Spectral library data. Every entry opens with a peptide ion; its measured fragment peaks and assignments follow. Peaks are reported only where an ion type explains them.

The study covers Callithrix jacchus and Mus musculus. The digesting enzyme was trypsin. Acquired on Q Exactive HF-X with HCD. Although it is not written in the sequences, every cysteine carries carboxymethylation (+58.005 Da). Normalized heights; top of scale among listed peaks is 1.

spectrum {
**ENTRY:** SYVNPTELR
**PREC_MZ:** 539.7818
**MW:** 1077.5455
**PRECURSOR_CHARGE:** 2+
Mass	Int.	label
84.045	0.09	immonium E-H2O
86.097	1.00	immonium L/I
87.056	0.04	immonium N
102.055	0.07	immonium E
136.076	0.40	immonium Y
175.119	0.14	y1
223.107	0.48	a2
251.102	0.28	b2
288.203	0.08	y2
615.344	0.26	y5
729.390	0.19	y6
828.457	0.11	y7
}
Assignment confidence: very high, 99%